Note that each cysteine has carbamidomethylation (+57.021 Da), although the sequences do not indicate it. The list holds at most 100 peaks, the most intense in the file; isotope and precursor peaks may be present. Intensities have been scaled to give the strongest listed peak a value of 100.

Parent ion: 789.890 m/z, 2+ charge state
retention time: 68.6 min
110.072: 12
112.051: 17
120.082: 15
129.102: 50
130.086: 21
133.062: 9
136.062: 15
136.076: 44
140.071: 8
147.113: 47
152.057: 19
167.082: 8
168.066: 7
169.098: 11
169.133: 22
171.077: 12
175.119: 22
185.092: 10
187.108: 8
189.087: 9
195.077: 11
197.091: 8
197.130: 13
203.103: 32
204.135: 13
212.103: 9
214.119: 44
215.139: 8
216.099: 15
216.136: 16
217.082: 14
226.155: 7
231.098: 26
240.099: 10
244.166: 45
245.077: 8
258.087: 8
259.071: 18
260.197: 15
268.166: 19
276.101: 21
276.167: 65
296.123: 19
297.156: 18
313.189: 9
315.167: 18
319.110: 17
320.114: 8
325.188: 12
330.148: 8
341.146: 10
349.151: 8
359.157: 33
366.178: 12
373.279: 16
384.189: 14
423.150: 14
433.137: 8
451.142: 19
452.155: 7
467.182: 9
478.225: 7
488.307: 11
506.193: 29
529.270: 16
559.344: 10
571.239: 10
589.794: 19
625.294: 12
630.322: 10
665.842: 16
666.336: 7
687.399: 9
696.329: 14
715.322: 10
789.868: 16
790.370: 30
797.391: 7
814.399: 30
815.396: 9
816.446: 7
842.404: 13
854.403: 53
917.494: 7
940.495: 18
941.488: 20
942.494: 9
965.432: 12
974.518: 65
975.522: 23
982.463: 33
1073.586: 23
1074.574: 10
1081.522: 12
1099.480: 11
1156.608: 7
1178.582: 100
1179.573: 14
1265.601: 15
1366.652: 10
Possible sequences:
  TEQM(ox)VGTEQADLIK, probability 0.99
Modified residues: oxidation on M4
Calculated mass: 1577.7607 Da
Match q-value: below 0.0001
Protein's organism: Caenorhabditis elegans
Order not fixed by the main ion series: T1-E2
Peak identities:
- y1-H2O+, 129.102
- y1-NH3+, 130.086
- y1+, 147.113
- a2+, 203.103
- b2+, 231.098
- y2+, 260.197
- b3-H2O+, 341.146
- b3+, 359.157
- y3+, 373.279
- y4+, 488.307
- b4+, 506.193
- y5+, 559.344
- y12-H2O++, 665.842
- y6+, 687.399
- y7+, 816.446
- y8+, 917.494
- y9+, 974.518
- y9+ isotope, 975.522
- y10+, 1073.586

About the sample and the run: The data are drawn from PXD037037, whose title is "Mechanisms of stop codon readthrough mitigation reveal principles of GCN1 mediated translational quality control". Species in the dataset: Caenorhabditis elegans and Homo sapiens. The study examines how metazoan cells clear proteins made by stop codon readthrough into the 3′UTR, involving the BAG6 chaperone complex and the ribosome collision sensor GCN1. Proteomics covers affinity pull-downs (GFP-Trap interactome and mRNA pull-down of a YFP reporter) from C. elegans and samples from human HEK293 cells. The proteins underwent trypsin digestion. Fragmentation was carried out by HCD, with Q Exactive HF as the instrument.